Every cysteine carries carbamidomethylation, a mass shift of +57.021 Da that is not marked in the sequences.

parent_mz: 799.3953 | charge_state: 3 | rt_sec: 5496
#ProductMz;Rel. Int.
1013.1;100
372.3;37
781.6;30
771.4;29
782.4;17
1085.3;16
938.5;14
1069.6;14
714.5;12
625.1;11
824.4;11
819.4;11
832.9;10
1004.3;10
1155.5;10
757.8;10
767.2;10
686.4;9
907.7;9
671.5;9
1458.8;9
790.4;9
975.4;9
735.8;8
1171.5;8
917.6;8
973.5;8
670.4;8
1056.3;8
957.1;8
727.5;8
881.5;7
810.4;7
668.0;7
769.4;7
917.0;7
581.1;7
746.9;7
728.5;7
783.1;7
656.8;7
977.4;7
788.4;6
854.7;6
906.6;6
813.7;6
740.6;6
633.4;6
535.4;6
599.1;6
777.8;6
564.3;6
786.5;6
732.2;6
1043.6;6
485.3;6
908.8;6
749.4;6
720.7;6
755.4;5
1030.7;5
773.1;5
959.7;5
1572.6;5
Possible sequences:
1. CSATGSPAPTLQWTGGPGGQIPQK | 0.90
PTMs: only the fixed ones
Theoretical neutral mass: 2395.1590 Da
Precursor mass error: +2.1 ppm
Explained intensity: 37%
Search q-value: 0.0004
Residues whose order the peaks leave open: C1-S6, P7-A8, P9-Q12, W13-T14, G19-Q20, P22-K24
Ions assigned: b21^2+ = 1013.1, y3 = 372.3, y10 = 938.5, y8 = 824.4, y16^2+ = 832.9, b14 = 1458.8, b12 = 1171.5, y6 = 670.4, y7 = 727.5, y9 = 881.5, y18^2+ = 917.0, b6 = 564.3, b8 = 732.2, y4 = 485.3, b15-H2O^2+ = 749.4, y21-H2O^2+ = 1030.7, b16 = 1572.6

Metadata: The sample was taken from Canis lupus familiaris. Sample details: strain: MDCK; material: extracellular vesicles from conditioned medium; medium: MEM with 5% exosome-depleted FBS; extract: ultracentrifugation pellet, tryptic digest. Cleavage enzyme: trypsin. The peptides were measured on LTQ Orbitrap Elite. Low-resolution MS/MS; allow 0.5 m/z on fragment masses.